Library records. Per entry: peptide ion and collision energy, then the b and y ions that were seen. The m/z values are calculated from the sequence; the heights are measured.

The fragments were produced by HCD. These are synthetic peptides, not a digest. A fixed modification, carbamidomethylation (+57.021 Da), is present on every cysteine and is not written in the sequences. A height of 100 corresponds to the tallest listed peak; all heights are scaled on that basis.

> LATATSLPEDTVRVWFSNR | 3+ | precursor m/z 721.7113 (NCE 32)
peak 175.12 I=9 <y1>
peak 185.13 I=16 <b2>
peak 286.18 I=6 <b3>
peak 376.19 I=2 <y3>
peak 523.26 I=2 <y4>
peak 532.29 I=2 <y8^2>
peak 582.82 I=18 <y9^2>
peak 640.33 I=13 <y10^2>
peak 704.85 I=2 <y11^2>
peak 709.34 I=4 <y5>
peak 753.38 I=100 <y12^2>
peak 808.41 I=2 <y6>
peak 809.92 I=23 <y13^2>
peak 853.44 I=48 <y14^2>
peak 903.96 I=59 <y15^2>
peak 939.48 I=27 <y16^2>
peak 990.00 I=34 <y17^2>
peak 995.01 I=2 <b18^2>
peak 1025.52 I=12 <y18^2>

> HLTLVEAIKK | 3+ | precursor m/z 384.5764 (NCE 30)
peak 147.11 I=26 <y1>
peak 230.17 I=12 <y4^2>
peak 251.15 I=62 <b2>
peak 275.21 I=41 <y2>
peak 352.20 I=52 <b3>
peak 388.29 I=21 <y3>
peak 459.33 I=47 <y4>
peak 465.28 I=100 <b4>
peak 564.35 I=31 <b5>
peak 588.37 I=67 <y5>
peak 687.44 I=8 <y6>
peak 693.39 I=10 <b6>

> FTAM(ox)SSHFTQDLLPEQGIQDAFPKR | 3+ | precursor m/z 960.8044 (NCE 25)
peak 175.12 I=4 <y1>
peak 249.12 I=1 <b2>
peak 400.27 I=13 <y3>
peak 467.20 I=1 <b4>
peak 516.29 I=2 <y9^2>
peak 547.34 I=3 <y4>
peak 580.31 I=5 <y10^2>
peak 618.37 I=7 <y5>
peak 635.26 I=46 <b11^2>
peak 644.84 I=1 <y11^2>
peak 691.81 I=27 <b12^2>
peak 693.36 I=100 <y12^2>
peak 733.40 I=6 <y6>
peak 748.35 I=8 <b13^2>
peak 749.90 I=10 <y13^2>
peak 778.32 I=1 <b7>
peak 806.45 I=5 <y14^2>
peak 861.46 I=12 <y7>
peak 925.42 I=6 <b16^2>
peak 953.94 I=4 <b17^2>
peak 974.54 I=3 <y8>
peak 978.51 I=2 <y17^2>
peak 1026.43 I=1 <b9>
peak 1031.56 I=13 <y9>
peak 1052.05 I=3 <y18^2>
peak 1120.58 I=3 <y19^2>
peak 1154.49 I=2 <b10>
peak 1159.62 I=6 <y10>
peak 1164.09 I=3 <y20^2>
peak 1167.54 I=1 <b21^2>
peak 1207.61 I=4 <y21^2>
peak 1241.07 I=4 <b22^2>
peak 1269.52 I=7 <b11>
peak 1288.66 I=3 <y11>
peak 1316.64 I=2 <y23^2>
peak 1382.60 I=14 <b12>
peak 1385.72 I=53 <y12>
peak 1495.69 I=40 <b13>
peak 1498.80 I=3 <y13>
peak 1721.78 I=2 <b15>